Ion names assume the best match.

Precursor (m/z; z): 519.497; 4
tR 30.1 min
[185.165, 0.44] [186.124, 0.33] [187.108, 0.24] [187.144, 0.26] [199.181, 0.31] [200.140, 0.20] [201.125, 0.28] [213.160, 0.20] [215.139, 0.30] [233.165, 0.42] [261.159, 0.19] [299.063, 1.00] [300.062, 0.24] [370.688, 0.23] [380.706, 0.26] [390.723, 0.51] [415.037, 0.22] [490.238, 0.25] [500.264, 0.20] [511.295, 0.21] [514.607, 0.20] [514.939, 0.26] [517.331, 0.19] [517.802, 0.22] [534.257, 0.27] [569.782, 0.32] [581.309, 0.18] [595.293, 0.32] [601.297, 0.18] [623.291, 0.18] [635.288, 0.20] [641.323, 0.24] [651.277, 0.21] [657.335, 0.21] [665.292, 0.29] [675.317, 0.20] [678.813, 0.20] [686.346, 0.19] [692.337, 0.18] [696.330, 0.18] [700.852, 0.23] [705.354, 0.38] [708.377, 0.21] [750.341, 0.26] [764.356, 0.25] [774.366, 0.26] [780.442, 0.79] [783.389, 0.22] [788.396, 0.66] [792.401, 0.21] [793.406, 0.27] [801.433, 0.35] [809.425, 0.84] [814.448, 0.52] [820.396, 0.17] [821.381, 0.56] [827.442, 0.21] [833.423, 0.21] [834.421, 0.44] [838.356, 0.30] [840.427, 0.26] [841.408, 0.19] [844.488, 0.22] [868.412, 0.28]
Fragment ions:
m/z 534.257: y9++
m/z 569.782: y10++
m/z 595.293: y15+++
m/z 601.297: y5-NH3+
m/z 675.317: y12-NH3++
m/z 705.354: y6+
m/z 838.356: b7+
m/z 868.412: y7+
Best candidate: SGM[Oxidation]RFNEVAAQYSEDKAR (probable)
Modifications: oxidation on M3
Elemental formula: C86H135N27O31S
Monoisotopic mass: 2073.9538 Da
Cleavages seen: 6 of 17
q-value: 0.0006
Source protein: Peptidyl-prolyl cis-trans isomerase NIMA-interacting 4 (PIN4, Q9Y237)
Position in protein: 60-77
Observed mass: 2073.959 Da
Order taken from the database: S1-M3, R4-E7, A10-Q11, S13-R18

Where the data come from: Sampled organism(s): Homo sapiens. The peptides come from proteins digested with trypsin. Fragmentation by HCD; spectra measured on Q Exactive.